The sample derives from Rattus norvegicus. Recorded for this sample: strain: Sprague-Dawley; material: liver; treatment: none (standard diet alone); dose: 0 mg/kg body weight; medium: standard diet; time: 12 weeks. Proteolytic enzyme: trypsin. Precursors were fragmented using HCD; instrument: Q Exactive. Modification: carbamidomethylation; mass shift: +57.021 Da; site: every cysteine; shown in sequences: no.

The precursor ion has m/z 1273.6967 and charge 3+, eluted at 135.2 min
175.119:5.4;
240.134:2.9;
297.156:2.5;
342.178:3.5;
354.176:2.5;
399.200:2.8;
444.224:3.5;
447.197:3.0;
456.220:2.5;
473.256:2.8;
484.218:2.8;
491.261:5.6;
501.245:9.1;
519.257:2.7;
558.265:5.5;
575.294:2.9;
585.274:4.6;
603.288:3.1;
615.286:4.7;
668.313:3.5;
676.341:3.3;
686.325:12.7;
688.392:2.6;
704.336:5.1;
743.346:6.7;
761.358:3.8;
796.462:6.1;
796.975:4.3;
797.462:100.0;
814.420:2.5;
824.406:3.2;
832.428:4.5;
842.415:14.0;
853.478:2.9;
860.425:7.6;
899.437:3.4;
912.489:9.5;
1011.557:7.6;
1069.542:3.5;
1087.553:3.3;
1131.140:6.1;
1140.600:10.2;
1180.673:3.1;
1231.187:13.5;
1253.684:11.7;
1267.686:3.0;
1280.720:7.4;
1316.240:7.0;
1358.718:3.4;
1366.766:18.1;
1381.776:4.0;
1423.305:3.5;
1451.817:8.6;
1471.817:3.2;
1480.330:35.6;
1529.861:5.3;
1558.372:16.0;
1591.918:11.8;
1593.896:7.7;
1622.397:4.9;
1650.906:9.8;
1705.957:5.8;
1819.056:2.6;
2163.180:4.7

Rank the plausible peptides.
GSLGGFGGAGVGGITAVTVNQSLLNPLKLEVDPNIQAVR
Probability correct: 0.99
Close rivals: -

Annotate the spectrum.
| m/z | ion |
|---|---|
| 175.119 | y1 |
| 240.134 | b3-H2O |
| 297.156 | b4-H2O |
| 342.178 | int. VNQ |
| 354.176 | b5-H2O |
| 491.261 | a6 |
| 501.245 | b6-H2O |
| 519.257 | b6 |
| 558.265 | b7-H2O |
| 615.286 | b8-H2O |
| 676.341 | a9 |
| 686.325 | b9-H2O |
| 704.336 | b9 |
| 743.346 | b10-H2O |
| 761.358 | b10 |
| 796.462 | y14^2+ |
| 797.462 | y7 |
| 832.428 | a11 |
| 842.415 | b11-H2O |
| 853.478 | y15^2+ |
| 860.425 | b11 |
| 899.437 | b12-H2O |
| 912.489 | y8 |
| 1011.557 | y9 |
| 1069.542 | b14-H2O |
| 1087.553 | b14 |
| 1131.140 | y20^2+ |
| 1140.600 | y10 |
| 1180.673 | y21^2+ |
| 1231.187 | y22^2+ |
| 1253.684 | y11 |
| 1267.686 | precursor-H2O^3+ |
| 1280.720 | y23^2+ |
| 1316.240 | y24^2+ |
| 1358.718 | b17 |
| 1366.766 | y25^2+ |
| 1381.776 | y12 |
| 1423.305 | y26^2+ |
| 1451.817 | y27^2+ |
| 1471.817 | y28-NH3^2+ |
| 1480.330 | y28^2+ |
| 1529.861 | y29^2+ |
| 1558.372 | y30^2+ |
| 1591.918 | y14 |
| 1593.896 | y31^2+ |
| 1622.397 | y32^2+ |
| 1650.906 | y33^2+ |
| 1705.957 | y15 |
| 1819.056 | y16 |

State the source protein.
Keratin, type II cytoskeletal 8 (Krt8, Q10758), residues 50 to 88.

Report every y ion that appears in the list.
y1, y7, y8, y9, y10, y11, y12, y14, y15, y16, y20, y21, y22, y23, y24, y25, y26, y27, y28, y29, y30, y31, y32 and y33.

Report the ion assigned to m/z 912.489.
The peak at m/z 912.489 comes from y8, that is, the last 8 residues (DPNIQAVR), charge 1+.

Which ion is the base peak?
m/z 797.462 is due to y7, that is, the last 7 residues (PNIQAVR), charge 1+.